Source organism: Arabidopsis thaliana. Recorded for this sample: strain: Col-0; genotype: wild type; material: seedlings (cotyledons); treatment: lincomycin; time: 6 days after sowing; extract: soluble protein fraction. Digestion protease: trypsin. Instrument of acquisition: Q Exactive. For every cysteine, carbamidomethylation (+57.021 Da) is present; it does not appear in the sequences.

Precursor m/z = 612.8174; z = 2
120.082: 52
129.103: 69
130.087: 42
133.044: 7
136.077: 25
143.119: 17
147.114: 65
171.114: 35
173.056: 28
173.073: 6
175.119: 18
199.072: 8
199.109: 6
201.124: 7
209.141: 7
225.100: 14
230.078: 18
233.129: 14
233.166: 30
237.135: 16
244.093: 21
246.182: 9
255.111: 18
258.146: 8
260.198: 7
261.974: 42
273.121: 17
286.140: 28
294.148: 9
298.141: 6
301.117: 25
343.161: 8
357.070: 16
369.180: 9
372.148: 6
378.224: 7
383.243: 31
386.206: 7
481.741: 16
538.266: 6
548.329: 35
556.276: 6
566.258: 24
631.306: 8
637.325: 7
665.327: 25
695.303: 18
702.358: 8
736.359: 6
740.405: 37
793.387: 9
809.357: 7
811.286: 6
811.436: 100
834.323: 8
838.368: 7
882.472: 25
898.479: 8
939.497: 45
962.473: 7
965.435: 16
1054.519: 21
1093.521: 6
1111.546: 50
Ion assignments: {"147.114": "y1 +K", "246.182": "y2 +V", "383.243": "y3 +H", "740.405": "y6 +ES[+27.9949]L", "811.436": "y7 +A", "882.472": "y8 +A", "939.497": "y9 +G", "1054.519": "y10 +D", "1111.546": "y11 +G", "556.276": "y11++", "171.114": "b2 +LG", "286.140": "b3 +D", "343.161": "b4 +G", "129.103": "y1-H2O", "130.087": "y1-NH3", "143.119": "a2", "258.146": "a3", "173.056": "int. GD", "209.141": "int. HV-CO", "230.078": "int. GDG", "237.135": "int. HV", "244.093": "int. DGA", "301.117": "int. GDGA"}
Best hit: LGDGAAES[+27.9949]LHVK (prob. 0.85)
PTMs: formylation on S8
Chemical formula: C52H85N15O19
Precursor mass error: +4.6 ppm
Explained intensity: 56%
Cleavages seen: 9 of 11
Measured neutral mass: 1223.620 Da
Stretches of unproven order: E7-L9